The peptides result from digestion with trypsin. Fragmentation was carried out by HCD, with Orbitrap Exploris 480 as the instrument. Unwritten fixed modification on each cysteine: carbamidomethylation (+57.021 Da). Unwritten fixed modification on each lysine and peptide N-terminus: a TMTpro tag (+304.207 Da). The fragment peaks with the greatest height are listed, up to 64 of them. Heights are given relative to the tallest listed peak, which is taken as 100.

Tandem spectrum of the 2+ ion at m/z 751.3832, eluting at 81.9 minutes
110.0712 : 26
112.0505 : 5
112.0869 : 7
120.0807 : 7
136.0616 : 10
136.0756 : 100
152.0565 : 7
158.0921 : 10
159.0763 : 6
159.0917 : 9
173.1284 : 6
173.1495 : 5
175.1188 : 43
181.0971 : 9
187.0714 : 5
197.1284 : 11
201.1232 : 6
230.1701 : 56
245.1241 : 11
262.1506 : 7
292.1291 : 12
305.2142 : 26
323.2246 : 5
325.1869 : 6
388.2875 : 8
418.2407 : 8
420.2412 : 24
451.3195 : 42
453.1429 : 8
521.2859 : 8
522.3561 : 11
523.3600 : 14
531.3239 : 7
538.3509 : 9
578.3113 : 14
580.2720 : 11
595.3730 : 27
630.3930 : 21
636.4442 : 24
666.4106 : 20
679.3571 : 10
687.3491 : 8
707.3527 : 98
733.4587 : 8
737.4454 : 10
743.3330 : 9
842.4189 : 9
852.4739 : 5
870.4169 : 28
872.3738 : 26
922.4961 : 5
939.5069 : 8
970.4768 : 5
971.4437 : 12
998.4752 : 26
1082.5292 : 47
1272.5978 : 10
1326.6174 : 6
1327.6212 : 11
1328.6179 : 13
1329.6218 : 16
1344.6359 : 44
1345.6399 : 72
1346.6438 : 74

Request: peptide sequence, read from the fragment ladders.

The precursor appears at m/z 751.3832 with charge 2+; its neutral mass is 1500.752 Da.

y series, read from the C-terminus, beginning at water plus a proton (19.018):
y1 175.1188: +156.1010 = R
y2 262.1506: +87.0318 = S
y? 418.2407: +156.0901 = possibly R, or G + V (order not shown)
y? 531.3239: +113.0832 = L/I
y? 630.3930: +99.0691 = V
y? 922.4961: +292.1031 = possibly E + Y (order not shown)
y? 1082.5292: +160.0331 = C(+57.02)
From the last y ion to the whole peptide (MH+): 419.23 = D with the terminal +304.21

The b series goes from the N-terminus, and its starting value is a proton (1.007):
b1 420.2412: +419.2339 = D with the terminal +304.21
b2 580.2720: +160.0308 = C(+57.02)
b3 743.3330: +163.0610 = Y
b4 872.3738: +129.0408 = E
b5 971.4437: +99.0699 = V

So far the sequence reads DCYEVL[156.0901 Da]SR, with masses in place of the unread parts. Any L could be I.

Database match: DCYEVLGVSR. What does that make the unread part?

GV weighs 156.090, for the gap of 156.0901.
Whole peptide: calculated 1500.757 Da, measured 1500.752.

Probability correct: 99%
Interpreted peaks: 175.1188 -> y1+ | 262.1506 -> y2+ | 418.2407 -> y4+ | 531.3239 -> y5+ | 630.3930 -> y6+ | 922.4961 -> y8+ | 1082.5292 -> y9+ | 420.2412 -> b1+ | 580.2720 -> b2+ | 743.3330 -> b3+ | 872.3738 -> b4+ | 971.4437 -> b5+ | 158.0921 -> y1-NH3+ | 245.1241 -> y2-NH3+ | 453.1429 -> int. CYE | 112.0869 -> R-NH3 immonium | 136.0756 -> Y immonium | 305.2142 -> whole tag